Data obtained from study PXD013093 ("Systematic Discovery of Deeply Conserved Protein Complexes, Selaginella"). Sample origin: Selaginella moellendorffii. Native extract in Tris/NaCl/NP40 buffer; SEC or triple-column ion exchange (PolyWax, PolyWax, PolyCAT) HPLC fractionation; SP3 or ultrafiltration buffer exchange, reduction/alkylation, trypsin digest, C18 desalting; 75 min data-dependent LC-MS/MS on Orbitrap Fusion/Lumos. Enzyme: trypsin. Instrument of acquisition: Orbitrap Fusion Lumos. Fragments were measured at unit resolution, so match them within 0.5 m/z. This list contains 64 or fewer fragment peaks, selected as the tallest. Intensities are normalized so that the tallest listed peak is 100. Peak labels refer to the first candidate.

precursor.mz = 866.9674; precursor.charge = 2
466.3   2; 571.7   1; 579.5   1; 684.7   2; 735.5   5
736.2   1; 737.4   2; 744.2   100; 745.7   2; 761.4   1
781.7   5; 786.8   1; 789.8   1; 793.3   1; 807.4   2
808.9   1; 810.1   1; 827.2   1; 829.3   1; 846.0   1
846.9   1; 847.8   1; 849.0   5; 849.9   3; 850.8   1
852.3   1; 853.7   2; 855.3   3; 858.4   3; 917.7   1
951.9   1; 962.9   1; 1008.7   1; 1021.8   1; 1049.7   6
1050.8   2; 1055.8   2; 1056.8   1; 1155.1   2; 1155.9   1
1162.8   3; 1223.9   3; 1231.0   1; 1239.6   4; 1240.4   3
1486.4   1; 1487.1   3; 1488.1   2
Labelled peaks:
b6	684.7
y12 2+	744.2
b7-NH3	781.7
precursor-H2O 2+	858.4
y8	1049.7
y8 M+1	1050.8
y9	1162.8
y12	1487.1
y12 M+1	1488.1
Matches: {"FVPNLLNQDILW[Dioxidation]TK": 0.80}